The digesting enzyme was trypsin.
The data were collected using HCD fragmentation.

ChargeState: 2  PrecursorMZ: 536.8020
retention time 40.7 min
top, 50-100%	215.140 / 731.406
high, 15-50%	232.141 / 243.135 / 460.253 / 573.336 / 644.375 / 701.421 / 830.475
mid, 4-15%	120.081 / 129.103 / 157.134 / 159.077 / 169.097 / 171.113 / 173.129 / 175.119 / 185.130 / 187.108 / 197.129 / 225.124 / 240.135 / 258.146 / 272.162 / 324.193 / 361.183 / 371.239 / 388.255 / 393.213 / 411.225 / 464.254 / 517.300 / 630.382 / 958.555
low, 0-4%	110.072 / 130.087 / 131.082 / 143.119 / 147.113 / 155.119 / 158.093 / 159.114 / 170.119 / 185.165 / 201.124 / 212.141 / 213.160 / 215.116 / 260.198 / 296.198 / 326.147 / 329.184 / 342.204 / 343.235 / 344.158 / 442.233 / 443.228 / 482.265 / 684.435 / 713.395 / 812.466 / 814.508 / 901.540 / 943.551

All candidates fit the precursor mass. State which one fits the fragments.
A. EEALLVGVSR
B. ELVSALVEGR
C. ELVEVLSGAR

B = ELVSALVEGR.

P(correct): 99%
Explained peaks:
131.082 internal SA-CO
157.134 internal AL-CO
158.093 y1-NH3
159.077 internal SA
159.114 internal VS-CO
169.097 internal VS-H2O
175.119 y1
185.130 internal AL
185.165 internal LV-CO
187.108 internal VS
213.160 internal LV
215.116 y2-NH3
215.140 a2
225.124 b2-H2O
232.141 y2
240.135 internal VSA-H2O
243.135 b2
258.146 internal VSA
272.162 internal SAL
324.193 b3-H2O
342.204 b3
344.158 y3-NH3
361.183 y3
411.225 b4-H2O
443.228 y4-NH3
460.253 y4
482.265 b5-H2O
573.336 y5
644.375 y6
713.395 y7-H2O
731.406 y7
812.466 y8-H2O
830.475 y8
943.551 y9